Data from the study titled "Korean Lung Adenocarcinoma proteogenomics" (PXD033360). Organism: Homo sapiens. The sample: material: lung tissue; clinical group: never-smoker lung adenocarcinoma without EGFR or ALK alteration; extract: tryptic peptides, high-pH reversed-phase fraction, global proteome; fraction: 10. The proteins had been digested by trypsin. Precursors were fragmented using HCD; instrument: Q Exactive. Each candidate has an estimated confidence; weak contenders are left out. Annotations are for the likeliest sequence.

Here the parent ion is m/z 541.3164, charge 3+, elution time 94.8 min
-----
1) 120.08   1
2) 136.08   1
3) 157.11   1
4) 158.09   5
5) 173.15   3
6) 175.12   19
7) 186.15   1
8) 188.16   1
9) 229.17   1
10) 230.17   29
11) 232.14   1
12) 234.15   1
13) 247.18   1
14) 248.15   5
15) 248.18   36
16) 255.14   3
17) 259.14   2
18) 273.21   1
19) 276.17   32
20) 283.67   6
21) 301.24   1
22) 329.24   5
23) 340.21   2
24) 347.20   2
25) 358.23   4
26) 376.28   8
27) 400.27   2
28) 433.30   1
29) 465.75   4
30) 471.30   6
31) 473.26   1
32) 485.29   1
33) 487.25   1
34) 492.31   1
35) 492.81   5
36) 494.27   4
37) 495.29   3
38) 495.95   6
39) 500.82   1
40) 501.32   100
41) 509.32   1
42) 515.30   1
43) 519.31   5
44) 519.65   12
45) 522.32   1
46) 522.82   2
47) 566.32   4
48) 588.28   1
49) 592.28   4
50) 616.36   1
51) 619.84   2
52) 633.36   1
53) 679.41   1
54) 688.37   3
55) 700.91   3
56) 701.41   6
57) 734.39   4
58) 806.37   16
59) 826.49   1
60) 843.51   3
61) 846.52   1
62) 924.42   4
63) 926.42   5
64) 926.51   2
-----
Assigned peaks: 175.12 [y1+ +R] | 358.23 [b1+ +(tmt)-Q] | 495.29 [b2+ +H] | 248.15 [b2++] | 566.32 [b3+ +A] | 283.67 [b3++] | 679.41 [b4+ +L] | 340.21 [b4++] | 157.11 [y1-H2O+] | 158.09 [y1-NH3+] | 926.51 [y7-NH3+] | 230.17 [whole tag]
Likeliest peptide: (tmt)-QHALLQEELRR
Est. probability: 0.90
Calculated monoisotopic mass: 1620.9263 Da
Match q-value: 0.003
From protein: Rho guanine nucleotide exchange factor 2 (ARHGEF2, Q92974)
Taxon: Homo sapiens
Stretches of unproven order: L5-R10